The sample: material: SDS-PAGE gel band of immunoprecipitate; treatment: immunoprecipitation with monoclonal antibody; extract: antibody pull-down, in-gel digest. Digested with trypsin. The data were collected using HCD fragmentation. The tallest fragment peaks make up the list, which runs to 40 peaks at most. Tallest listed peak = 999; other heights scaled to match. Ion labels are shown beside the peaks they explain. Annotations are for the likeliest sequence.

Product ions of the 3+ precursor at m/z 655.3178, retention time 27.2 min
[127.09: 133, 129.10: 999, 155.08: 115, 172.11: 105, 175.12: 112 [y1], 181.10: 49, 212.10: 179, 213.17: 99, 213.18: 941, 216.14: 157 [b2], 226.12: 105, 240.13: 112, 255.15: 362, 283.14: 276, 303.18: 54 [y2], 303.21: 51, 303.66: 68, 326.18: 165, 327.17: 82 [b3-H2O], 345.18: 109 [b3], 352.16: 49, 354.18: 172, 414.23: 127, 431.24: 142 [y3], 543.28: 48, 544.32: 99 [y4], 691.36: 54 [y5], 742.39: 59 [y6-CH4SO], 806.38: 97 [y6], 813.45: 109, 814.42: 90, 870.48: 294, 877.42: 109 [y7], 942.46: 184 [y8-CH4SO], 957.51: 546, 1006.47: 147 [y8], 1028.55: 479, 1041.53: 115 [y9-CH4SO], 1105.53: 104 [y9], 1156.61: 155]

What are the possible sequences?
  SKEEQEKVEADM[Oxidation]IQQR, 0.99

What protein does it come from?
Small ribosomal subunit protein uS5m (MRPS5, P82675, Homo sapiens), residues 161 to 176.

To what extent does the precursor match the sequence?
The calculated m/z equals 655.3178; accordingly, the error equals -0.1 ppm.